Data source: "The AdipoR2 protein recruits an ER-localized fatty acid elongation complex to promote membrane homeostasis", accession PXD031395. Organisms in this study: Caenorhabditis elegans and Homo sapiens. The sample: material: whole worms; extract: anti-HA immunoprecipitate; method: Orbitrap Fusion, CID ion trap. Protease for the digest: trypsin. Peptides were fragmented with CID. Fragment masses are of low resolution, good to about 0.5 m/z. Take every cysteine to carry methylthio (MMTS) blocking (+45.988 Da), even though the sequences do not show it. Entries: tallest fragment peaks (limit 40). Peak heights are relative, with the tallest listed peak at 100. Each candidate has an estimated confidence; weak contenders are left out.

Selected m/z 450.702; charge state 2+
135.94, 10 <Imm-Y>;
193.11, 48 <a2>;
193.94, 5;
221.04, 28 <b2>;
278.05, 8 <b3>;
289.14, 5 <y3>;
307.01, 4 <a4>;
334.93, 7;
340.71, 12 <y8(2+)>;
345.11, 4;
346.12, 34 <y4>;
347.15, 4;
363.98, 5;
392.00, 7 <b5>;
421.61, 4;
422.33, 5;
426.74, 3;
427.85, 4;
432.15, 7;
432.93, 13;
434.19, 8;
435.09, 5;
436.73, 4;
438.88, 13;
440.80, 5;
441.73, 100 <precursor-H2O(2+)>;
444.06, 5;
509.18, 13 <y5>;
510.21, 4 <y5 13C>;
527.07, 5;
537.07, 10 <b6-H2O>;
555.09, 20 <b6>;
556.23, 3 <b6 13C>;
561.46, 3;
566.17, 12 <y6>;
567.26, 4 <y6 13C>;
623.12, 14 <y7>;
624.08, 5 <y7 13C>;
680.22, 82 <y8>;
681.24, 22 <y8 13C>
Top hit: GYGGGYGGGR, very strong, 99%
Modified residues: none | Molecular formula: C38H53N13O13 | Theoretical neutral mass: 899.3886 Da | Source protein: Neuropeptide-Like Protein (nlp-24, Q20011) | Protein's organism: Caenorhabditis elegans | Precursor neutral mass: 899.389 Da | Stretches of unproven order: G1-Y2, G8-R10